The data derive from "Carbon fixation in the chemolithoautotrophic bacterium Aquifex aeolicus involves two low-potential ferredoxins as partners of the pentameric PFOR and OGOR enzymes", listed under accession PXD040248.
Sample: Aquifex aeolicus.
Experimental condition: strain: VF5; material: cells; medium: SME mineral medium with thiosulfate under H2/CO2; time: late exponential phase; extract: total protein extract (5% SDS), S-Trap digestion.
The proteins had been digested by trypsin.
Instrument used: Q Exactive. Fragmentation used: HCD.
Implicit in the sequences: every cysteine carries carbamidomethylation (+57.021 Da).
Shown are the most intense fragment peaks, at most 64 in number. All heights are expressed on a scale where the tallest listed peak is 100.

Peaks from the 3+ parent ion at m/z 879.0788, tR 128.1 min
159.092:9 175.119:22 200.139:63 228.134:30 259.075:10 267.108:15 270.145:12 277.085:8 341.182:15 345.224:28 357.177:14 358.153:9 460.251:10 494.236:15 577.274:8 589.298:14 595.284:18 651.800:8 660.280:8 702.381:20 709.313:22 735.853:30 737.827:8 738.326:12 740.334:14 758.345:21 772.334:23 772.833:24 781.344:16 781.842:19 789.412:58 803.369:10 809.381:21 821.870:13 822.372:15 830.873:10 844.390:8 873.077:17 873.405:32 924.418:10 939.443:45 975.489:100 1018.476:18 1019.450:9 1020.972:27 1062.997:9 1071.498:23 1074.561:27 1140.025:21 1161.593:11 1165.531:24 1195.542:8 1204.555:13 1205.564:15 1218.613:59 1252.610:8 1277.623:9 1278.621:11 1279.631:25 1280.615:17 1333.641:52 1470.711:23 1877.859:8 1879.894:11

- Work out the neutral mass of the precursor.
  Taking the proton mass 1.00728 off the m/z and then multiplying by 3 gives 2634.215 Da.

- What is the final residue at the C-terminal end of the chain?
  R = arginine.

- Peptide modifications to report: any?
  No, none to report.

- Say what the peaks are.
  175.12: y1
345.22: y3
460.25: y4
589.30: y5
702.38: y6
789.41: y7
975.49: y8
1074.56: y9
1161.59: y10
1218.61: y11
1333.64: y12
1470.71: y13
735.85: y13²⁺
809.38: y14²⁺
939.44: y16²⁺
1020.97: y17²⁺
1071.50: y18²⁺
1140.03: y19²⁺
1204.56: y20²⁺
803.37: y20³⁺
228.13: b2
357.18: b3
494.24: b4
595.28: b5
758.35: b6
1165.53: b9
651.80: b10²⁺
709.31: b11²⁺
737.83: b12²⁺
781.34: b13²⁺
830.87: b14²⁺
1063.00: y18-NH3²⁺
1195.54: y20-H2O²⁺
577.27: b5-H2O
740.33: b6-H2O
772.33: b13-H2O²⁺
772.83: b13-NH3²⁺
821.87: b14-H2O²⁺
200.14: a2
873.08: prec-H2O³⁺
873.41: prec-NH3³⁺
267.11: int EH
660.28: int PYFHD
159.09: imm. W
738.33: b12²⁺ M+1
781.84: b13²⁺ M+1
822.37: b14-H2O²⁺ M+1

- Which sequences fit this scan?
  1. NIEHTYPYFHDGSVWSLEDAVR	0.99